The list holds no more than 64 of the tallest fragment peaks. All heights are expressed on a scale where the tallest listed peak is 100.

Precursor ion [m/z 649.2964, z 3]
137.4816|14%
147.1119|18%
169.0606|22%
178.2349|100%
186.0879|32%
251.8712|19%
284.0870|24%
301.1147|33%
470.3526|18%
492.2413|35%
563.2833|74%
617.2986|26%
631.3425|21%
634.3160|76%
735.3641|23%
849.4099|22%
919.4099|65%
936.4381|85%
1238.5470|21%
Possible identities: {"GQDYSASTSISNTAASTER": 0.90}
PTMs: none | Formula: C77H124N24O35 | Calculated mass: 1944.8661 Da | Share of listed intensity explained: 67% | Residues the ladder does not order: G1-Q2, Y4-I10, S16-R19
What each peak is: b2-NH3 at 169.0606, b2 at 186.0879, b3-NH3 at 284.0870, b3 at 301.1147, y4 at 492.2413, y5 at 563.2833, y6 at 634.3160, y7 at 735.3641, y8 at 849.4099, y9-NH3 at 919.4099, y9 at 936.4381

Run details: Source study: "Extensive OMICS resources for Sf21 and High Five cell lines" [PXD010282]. The study's record names Spodoptera frugiperda and Trichoplusia ni. Experimental condition: strain: High Five; material: cells; extract: tryptic peptides, high pH reversed-phase prefractionated; method: MaxQuant Andromeda peak list, HCD FTMS. Peptides were generated by digestion with trypsin. Note that fragments of known charge are reported as if singly charged.